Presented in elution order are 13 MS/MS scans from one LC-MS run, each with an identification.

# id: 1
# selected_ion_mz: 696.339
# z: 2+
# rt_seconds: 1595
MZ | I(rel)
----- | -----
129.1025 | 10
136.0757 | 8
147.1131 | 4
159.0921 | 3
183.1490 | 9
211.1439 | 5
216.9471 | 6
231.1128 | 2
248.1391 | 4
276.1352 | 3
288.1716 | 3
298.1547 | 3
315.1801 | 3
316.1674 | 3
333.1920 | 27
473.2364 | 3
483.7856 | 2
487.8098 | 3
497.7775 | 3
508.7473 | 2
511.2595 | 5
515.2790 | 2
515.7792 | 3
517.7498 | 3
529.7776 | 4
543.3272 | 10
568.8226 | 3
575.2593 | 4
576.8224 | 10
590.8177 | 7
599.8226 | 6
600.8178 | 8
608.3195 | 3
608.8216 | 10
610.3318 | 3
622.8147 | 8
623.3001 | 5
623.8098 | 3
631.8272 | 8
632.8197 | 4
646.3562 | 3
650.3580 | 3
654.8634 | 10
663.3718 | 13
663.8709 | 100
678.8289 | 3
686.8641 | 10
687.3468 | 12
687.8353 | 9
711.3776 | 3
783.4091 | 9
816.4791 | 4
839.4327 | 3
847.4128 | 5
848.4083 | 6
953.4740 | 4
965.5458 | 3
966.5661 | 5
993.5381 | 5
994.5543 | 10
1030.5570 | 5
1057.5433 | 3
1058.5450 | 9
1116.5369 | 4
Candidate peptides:
1. QFYNQTYGSRK (confidence 90%)
Share of listed intensity explained: 16%
From protein: OTU domain-containing protein 4 (Otud4, B2RRE7)
Location: 1034-1044
Explained peaks:
129.1025  y1-H2O
136.0757  imm Y
147.1131  y1
248.1391  a2
276.1352  b2
610.3318  y5
623.3001  y10-H2O²⁺
687.3468  p-H2O²⁺
687.8353  p-NH3²⁺
711.3776  y6
839.4327  y7
953.4740  y8
1116.5369  y9

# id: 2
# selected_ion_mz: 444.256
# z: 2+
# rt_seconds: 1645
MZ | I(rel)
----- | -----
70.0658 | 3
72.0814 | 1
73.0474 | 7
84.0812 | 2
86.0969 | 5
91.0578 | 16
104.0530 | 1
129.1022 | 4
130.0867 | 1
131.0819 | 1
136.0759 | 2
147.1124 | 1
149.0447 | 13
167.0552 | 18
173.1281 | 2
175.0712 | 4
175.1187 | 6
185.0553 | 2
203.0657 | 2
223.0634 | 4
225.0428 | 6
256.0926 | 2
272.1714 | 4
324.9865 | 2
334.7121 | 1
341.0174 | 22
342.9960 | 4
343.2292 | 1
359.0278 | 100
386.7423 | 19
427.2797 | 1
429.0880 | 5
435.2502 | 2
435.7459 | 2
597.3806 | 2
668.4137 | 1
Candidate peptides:
1. DSAGLRIR (confidence 90%)
Share of listed intensity explained: 19%
From protein: E3 ubiquitin-protein ligase MYCBP2 (Mycbp2, Q7TPH6)
Location: 2470-2477
Explained peaks:
86.0969  imm L/I
175.0712  a2
175.1187  y1
185.0553  b2-H2O
203.0657  b2
256.0926  b3-H2O
334.7121  y6-NH3²⁺
343.2292  y6²⁺
386.7423  y7²⁺
427.2797  y3-NH3
435.2502  p-H2O²⁺
435.7459  p-NH3²⁺
597.3806  y5-NH3
668.4137  y6-NH3

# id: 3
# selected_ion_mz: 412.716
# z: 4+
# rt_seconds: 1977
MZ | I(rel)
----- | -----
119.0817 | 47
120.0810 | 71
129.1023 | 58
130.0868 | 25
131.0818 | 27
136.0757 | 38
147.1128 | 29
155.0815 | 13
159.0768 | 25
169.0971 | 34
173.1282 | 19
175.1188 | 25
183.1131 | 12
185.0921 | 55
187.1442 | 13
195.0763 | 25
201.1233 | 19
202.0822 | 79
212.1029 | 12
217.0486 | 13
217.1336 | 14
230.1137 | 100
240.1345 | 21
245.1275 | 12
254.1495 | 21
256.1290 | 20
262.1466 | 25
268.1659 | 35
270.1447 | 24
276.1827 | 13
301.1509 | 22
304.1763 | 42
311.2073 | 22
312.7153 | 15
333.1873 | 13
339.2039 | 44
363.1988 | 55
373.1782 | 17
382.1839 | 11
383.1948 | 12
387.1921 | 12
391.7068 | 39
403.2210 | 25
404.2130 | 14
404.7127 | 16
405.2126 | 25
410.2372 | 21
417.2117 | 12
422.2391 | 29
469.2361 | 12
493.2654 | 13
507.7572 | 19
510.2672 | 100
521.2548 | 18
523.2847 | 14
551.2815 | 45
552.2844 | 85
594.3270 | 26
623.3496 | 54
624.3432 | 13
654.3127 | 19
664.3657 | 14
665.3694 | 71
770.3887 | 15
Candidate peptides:
1. KFNMIPFEHRSGGK (confidence 90%)
Share of listed intensity explained: 14%
From protein: Rho GTPase-activating protein 10 (Arhgap10, Q6Y5D8)
Location: 299-312
Explained peaks:
120.0810  imm F
129.1023  y1-H2O
130.0868  y1-NH3
131.0818  y3²⁺
147.1128  y1
507.7572  y9²⁺
521.2548  b4
770.3887  y7

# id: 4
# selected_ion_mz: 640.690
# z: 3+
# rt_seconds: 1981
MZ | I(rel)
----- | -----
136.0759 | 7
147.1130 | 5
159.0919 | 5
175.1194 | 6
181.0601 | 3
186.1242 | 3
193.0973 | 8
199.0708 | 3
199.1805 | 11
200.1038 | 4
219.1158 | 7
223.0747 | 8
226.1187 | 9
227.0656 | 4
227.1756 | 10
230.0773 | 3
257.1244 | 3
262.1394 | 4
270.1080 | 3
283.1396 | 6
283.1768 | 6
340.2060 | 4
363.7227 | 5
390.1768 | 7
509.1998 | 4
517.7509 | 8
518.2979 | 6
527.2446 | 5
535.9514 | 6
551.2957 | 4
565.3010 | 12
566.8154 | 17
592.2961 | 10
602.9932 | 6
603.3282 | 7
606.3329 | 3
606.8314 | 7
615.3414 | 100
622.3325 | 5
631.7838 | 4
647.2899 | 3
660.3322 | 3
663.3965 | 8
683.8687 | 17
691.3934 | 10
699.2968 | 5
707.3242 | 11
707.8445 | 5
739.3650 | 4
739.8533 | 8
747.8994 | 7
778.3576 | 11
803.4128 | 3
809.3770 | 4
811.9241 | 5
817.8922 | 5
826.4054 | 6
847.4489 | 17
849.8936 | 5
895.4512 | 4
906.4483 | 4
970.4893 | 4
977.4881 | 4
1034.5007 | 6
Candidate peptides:
1. LLAQQHPPPPDRQIPGR (confidence 99%)
Share of listed intensity explained: 52%
From protein: Protein PRRC2C (Prrc2c, Q3TLH4)
Location: 413-429
Explained peaks:
175.1194  y1
199.1805  a2
200.1038  AQ internal
227.1756  b2
257.1244  QQ internal
363.7227  y6²⁺
565.3010  y15³⁺
566.8154  y10²⁺
602.9932  y16³⁺
603.3282  y16³⁺ 13C
606.3329  y11-H2O²⁺
606.8314  y11-NH3²⁺
615.3414  y11²⁺
663.3965  a6
683.8687  y12²⁺
691.3934  b6
747.8994  y13²⁺
803.4128  y14-NH3²⁺
811.9241  y14²⁺
847.4489  y15²⁺

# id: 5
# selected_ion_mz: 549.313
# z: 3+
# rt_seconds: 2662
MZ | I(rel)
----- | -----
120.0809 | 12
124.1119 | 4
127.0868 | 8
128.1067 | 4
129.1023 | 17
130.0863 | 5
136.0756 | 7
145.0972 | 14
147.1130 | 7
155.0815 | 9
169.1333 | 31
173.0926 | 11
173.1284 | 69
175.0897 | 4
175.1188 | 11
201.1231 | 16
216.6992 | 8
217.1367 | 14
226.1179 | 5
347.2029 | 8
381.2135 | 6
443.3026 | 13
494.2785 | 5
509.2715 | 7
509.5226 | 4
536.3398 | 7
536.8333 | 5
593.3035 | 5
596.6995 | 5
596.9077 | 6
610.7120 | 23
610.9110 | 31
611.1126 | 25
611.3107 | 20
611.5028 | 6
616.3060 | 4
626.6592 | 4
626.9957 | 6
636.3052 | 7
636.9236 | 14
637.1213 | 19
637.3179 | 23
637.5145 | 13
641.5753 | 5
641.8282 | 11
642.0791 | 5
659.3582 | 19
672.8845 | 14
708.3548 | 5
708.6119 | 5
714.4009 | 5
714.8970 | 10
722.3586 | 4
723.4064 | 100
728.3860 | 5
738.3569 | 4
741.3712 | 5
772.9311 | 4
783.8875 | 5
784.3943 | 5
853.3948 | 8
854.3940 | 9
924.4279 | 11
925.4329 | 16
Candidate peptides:
1. TVTGTDADLRRLSLK (confidence 90%)
Share of listed intensity explained: 34%
From protein: Transcription initiation factor TFIID subunit 1 (Taf1, Q80UV9)
Location: 1008-1022
Explained peaks:
129.1023  y1-H2O
130.0863  y1-NH3
147.1130  y1
173.1284  a2
201.1231  b2
443.3026  y7²⁺
536.3398  y9²⁺
672.8845  y12²⁺
714.4009  y13-H2O²⁺
714.8970  y13-NH3²⁺
723.4064  y13²⁺
772.9311  y14²⁺

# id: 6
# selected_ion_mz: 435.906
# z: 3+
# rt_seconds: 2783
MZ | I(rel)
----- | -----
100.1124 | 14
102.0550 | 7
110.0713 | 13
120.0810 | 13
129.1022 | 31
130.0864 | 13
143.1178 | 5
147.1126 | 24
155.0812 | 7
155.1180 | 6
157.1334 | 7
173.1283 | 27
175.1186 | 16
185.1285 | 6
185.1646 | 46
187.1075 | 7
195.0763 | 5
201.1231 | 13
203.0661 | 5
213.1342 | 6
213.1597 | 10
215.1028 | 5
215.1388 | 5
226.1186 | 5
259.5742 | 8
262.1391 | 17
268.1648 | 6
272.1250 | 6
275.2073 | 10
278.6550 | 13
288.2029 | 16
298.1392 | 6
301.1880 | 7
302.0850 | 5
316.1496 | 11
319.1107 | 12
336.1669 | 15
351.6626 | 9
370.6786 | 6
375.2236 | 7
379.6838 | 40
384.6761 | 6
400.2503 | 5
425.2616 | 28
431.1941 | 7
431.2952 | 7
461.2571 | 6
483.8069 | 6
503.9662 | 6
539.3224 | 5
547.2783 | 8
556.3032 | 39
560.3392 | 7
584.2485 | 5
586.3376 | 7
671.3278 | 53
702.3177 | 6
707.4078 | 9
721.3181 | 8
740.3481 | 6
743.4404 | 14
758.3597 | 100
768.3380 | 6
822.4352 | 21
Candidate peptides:
1. LVGDVDFEGVKK (confidence 99%)
Share of listed intensity explained: 26%
From protein: Bifunctional methylenetetrahydrofolate dehydrogenase/cyclohydrolase, mitochondrial (Mthfd2, P18155)
Location: 289-300
Explained peaks:
102.0550  imm E
120.0810  imm F
129.1022  y1-H2O
130.0864  y1-NH3
147.1126  y1
185.1646  a2
213.1597  b2
272.1250  VGD internal
275.2073  y2
431.2952  y4
461.2571  y8²⁺
547.2783  y10²⁺
560.3392  y5
707.4078  y6
822.4352  y7

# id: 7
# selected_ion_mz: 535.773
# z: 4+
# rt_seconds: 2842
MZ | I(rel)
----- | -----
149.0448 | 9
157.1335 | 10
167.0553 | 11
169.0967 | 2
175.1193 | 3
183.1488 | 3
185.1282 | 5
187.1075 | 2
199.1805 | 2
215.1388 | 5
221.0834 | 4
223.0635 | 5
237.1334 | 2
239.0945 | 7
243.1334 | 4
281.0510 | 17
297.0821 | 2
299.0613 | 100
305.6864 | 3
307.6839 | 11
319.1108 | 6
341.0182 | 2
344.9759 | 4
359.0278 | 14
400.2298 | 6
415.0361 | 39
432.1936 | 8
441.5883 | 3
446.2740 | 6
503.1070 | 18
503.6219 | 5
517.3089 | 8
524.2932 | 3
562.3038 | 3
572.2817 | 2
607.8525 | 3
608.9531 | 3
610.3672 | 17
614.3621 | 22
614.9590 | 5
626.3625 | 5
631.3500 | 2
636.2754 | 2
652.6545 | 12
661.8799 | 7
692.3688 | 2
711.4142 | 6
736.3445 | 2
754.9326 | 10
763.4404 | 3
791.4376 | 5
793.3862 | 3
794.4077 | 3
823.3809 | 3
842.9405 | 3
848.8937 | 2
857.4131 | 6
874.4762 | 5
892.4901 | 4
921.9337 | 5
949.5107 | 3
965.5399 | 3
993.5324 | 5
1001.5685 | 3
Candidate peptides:
1. ALLEEIERHGEKVEECQK (confidence 90%)
Share of listed intensity explained: 10%
From protein: Plectin (Plec, Q9QXS1)
Location: 1398-1415
Explained peaks:
157.1335  a2
185.1282  b2
614.9590  y15³⁺
652.6545  y16³⁺
736.3445  y12²⁺
848.8937  y14-NH3²⁺
857.4131  y14²⁺
921.9337  y15²⁺

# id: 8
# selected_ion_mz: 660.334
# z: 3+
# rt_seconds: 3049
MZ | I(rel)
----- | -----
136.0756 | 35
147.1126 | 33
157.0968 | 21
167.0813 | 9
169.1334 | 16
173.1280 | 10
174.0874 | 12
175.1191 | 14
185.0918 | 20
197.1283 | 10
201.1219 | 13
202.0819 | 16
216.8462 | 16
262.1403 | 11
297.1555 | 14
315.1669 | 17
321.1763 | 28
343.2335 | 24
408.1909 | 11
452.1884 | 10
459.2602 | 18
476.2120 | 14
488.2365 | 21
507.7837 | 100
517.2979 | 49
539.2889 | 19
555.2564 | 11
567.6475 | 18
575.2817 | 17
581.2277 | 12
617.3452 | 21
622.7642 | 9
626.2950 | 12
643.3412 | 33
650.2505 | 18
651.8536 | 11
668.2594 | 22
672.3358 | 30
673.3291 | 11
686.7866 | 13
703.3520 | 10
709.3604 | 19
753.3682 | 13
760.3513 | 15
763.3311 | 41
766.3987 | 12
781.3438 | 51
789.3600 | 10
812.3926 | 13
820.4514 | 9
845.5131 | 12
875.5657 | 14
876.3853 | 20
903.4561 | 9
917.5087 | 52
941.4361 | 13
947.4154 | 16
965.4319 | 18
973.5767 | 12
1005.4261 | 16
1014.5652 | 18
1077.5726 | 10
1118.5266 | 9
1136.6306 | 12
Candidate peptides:
1. AGGHEESIPSPPGYSAVPVK (confidence 90%)
Share of listed intensity explained: 51%
From protein: Ribosomal RNA-processing protein 7 homolog A (Rrp7a, Q9D1C9)
Location: 10-29
Explained peaks:
136.0756  imm Y
147.1126  y1
157.0968  PS-CO internal
167.0813  PS-H2O internal
169.1334  VP-CO internal
173.1280  SI-CO internal
185.0918  PS internal
197.1283  VP internal
201.1219  SI internal
343.2335  y3
452.1884  b5
459.2602  y9²⁺
476.2120  PGYSA internal
507.7837  y10²⁺
575.2817  PGYSAV internal
581.2277  b6
650.2505  b7-H2O
668.2594  b7
760.3513  b16-H2O²⁺
763.3311  b8-H2O
781.3438  b8
820.4514  y8
917.5087  y9
947.4154  b10-H2O
965.4319  b10
1014.5652  y10
Apparently also in the isolation window: NSLESYAFNM[Oxidation]K [z=2] - b2 202.0819, b3 315.1669, y3 408.1909, y4 555.2564, y5 626.2950, y6 789.3600, y7 876.3853

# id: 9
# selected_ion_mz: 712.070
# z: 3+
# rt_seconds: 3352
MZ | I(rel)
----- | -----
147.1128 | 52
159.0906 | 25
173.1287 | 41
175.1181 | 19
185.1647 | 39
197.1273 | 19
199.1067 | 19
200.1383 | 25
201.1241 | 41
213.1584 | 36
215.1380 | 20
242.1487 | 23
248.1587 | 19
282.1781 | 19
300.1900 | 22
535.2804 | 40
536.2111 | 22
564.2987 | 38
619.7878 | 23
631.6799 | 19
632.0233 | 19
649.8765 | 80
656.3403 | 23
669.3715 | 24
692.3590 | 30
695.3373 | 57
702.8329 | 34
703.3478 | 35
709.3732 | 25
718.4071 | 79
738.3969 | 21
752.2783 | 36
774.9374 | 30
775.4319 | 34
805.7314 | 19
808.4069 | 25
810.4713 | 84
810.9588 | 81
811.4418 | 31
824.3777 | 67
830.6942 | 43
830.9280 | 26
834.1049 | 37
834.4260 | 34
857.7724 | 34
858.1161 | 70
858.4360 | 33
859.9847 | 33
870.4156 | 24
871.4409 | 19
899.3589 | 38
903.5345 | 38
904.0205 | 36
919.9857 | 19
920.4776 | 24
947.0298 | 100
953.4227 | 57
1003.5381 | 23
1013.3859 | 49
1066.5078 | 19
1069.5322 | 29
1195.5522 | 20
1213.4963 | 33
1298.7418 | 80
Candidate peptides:
1. GAISSVALHPSEVRTLVAAGAK (confidence 90%)
Share of listed intensity explained: 27%
From protein: WD repeat-containing protein 76 (Wdr76, A6PWY4)
Location: 313-334
Explained peaks:
147.1128  y1
201.1241  y2-NH3
242.1487  b3
649.8765  y13²⁺
718.4071  y14²⁺
774.9374  y15²⁺
775.4319  y15²⁺ 13C
810.4713  y16²⁺
859.9847  y17²⁺
947.0298  y19²⁺
1298.7418  y13
Apparently also in the isolation window: KAPKEELASDLEEMATSSAK [z=3] - b2 200.1383, y6 564.2987, y7 695.3373, y8 824.3777, y9 953.4227, y10 1066.5078

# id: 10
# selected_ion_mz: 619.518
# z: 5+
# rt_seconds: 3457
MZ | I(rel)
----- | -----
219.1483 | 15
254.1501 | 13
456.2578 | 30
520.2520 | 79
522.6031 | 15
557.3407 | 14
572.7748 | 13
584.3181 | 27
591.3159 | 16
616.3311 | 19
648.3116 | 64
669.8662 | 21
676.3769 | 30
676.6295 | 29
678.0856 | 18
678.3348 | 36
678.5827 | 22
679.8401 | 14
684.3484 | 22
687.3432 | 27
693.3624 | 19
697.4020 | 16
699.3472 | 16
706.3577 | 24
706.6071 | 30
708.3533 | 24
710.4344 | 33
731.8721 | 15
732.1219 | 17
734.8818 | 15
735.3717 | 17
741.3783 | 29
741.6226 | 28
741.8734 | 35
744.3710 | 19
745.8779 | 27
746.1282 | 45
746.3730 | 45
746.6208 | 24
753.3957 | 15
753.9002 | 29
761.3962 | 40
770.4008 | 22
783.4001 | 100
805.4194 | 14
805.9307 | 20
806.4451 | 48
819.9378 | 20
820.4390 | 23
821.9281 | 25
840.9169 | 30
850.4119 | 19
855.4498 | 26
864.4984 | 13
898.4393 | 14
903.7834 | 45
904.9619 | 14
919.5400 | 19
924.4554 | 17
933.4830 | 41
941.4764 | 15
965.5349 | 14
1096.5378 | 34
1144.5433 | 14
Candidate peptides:
1. LGTINERPEFQKDPTWSETGDRYLLK (confidence 90%)
Share of listed intensity explained: 19%
From protein: PAN2-PAN3 deadenylation complex subunit Pan3 (Pan3, Q640Q5)
Location: 787-812
Explained peaks:
254.1501  b3-H2O
522.6031  y13³⁺
591.3159  y10²⁺
684.3484  y11²⁺
734.8818  y12²⁺
783.4001  y13²⁺
840.9169  y14²⁺
864.4984  y7
903.7834  y22³⁺
904.9619  y15²⁺
941.4764  y23³⁺
965.5349  y8

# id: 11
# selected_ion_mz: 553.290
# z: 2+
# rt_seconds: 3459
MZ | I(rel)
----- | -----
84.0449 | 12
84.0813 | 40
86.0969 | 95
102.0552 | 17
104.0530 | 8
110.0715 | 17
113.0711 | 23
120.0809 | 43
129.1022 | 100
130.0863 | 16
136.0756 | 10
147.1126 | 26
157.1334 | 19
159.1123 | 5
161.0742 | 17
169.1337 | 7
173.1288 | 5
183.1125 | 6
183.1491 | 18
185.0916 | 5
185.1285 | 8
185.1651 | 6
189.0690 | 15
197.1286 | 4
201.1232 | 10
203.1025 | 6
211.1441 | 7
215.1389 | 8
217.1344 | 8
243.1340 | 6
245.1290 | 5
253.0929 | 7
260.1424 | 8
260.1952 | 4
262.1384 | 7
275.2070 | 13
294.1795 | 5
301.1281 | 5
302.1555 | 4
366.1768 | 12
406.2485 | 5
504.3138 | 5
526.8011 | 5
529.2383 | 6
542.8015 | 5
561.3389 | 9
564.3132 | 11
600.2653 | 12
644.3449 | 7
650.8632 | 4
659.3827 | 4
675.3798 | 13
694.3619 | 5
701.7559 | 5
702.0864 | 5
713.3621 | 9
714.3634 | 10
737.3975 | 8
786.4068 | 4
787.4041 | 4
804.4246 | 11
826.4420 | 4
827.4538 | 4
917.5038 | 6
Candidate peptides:
1. GMIENGPFLK (confidence 99%)
Share of listed intensity explained: 56%
From protein: Interferon-induced very large GTPase 1 (Gvin1, Q80SU7)
Location: 858-867
Explained peaks:
84.0449  imm E-H2O
84.0813  imm K-NH3
86.0969  imm L/I
102.0552  imm E
104.0530  imm M
120.0809  imm F
129.1022  y1-H2O
130.0863  y1-NH3
147.1126  y1
161.0742  a2
189.0690  b2
260.1952  y2
302.1555  b3
504.3138  y4
561.3389  y5
675.3798  y6
786.4068  y7-H2O
787.4041  y7-NH3
804.4246  y7
917.5038  y8

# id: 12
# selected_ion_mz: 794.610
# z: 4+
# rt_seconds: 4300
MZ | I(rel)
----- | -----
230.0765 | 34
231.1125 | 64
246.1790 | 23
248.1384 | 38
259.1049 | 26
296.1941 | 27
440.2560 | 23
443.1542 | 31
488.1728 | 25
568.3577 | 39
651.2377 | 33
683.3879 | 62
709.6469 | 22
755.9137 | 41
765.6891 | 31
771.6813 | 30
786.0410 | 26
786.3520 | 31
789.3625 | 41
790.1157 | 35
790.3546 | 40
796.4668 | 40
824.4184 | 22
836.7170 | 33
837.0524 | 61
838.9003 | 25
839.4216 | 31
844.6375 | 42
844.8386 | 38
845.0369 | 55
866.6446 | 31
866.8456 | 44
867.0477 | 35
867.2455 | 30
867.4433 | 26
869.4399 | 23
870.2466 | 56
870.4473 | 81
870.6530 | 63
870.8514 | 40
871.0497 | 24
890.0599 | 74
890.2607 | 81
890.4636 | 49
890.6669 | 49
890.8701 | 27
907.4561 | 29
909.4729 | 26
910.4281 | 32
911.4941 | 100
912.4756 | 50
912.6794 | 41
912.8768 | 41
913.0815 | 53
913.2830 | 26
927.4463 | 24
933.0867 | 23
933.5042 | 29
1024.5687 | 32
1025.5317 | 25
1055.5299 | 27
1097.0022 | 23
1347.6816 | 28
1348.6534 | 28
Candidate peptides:
1. QFDNYGEEFTMHDTIGCYLDIDKGHVK (confidence 90%)
Share of listed intensity explained: 27%
From protein: ATP-dependent RNA helicase DDX1 (Ddx1, Q91VR5)
Location: 178-204
Explained peaks:
246.1790  y2
248.1384  a2
259.1049  b2-NH3
440.2560  y4
488.1728  b4-NH3
568.3577  y5
651.2377  b5-NH3
683.3879  y6
790.1157  p-H2O⁴⁺
790.3546  p-NH3⁴⁺
796.4668  y7
836.7170  y22³⁺
837.0524  y22³⁺ 13C
907.4561  y16²⁺
911.4941  y8
1024.5687  y9
1347.6816  y12

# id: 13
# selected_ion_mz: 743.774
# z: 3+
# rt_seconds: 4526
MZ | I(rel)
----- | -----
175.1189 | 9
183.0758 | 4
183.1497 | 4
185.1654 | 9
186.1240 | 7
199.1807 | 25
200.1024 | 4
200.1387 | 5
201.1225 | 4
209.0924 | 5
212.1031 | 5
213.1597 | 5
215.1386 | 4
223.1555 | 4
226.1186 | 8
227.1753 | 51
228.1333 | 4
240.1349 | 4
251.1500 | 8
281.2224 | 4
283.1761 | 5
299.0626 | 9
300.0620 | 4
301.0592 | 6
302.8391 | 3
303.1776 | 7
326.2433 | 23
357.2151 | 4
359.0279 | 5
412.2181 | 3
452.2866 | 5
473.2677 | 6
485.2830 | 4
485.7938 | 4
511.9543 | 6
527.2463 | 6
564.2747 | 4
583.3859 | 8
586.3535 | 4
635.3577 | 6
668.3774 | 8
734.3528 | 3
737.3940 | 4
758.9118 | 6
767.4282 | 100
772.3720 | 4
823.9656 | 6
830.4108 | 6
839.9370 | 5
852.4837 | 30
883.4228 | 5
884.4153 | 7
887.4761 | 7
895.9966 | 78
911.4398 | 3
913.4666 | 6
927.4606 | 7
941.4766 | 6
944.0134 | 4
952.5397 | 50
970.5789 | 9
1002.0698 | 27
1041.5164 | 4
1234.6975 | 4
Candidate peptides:
1. LLVISGIPTHLDEAVVRGAIR (confidence 90%)
Share of listed intensity explained: 71%
From protein: HECT domain E3 ubiquitin protein ligase 4 (Hectd4, E9Q2E4)
Location: 3399-3419
Explained peaks:
175.1189  y1
185.1654  LV-CO internal
199.1807  a2
201.1225  IS internal
213.1597  LV internal
223.1555  HL-CO internal
227.1753  b2
251.1500  HL internal
326.2433  b3
357.2151  VISG internal
485.7938  y9²⁺
564.2747  PTHLD internal
583.3859  b6
635.3577  y18³⁺
668.3774  y12²⁺
758.9118  y14-NH3²⁺
767.4282  y14²⁺
823.9656  y15²⁺
852.4837  y16²⁺
887.4761  y17-NH3²⁺
895.9966  y17²⁺
952.5397  y18²⁺
970.5789  y9
1002.0698  y19²⁺

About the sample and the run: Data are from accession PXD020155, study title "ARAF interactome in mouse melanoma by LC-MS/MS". The biological material was derived from Mus musculus. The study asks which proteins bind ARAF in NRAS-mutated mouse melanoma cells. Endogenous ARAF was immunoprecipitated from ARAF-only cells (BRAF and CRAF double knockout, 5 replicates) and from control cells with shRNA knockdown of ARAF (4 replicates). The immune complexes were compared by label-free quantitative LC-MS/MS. Recorded for this sample: strain: NRAS-mutated mouse melanoma cells; material: cultured melanoma cells; medium: HAM F-12 with 10% fetal bovine serum; extract: anti-ARAF immunoprecipitation, on-bead tryptic digest. Digestion was done with trypsin. The mass spectrometer used was Q Exactive HF-X, with HCD as the fragmentation method.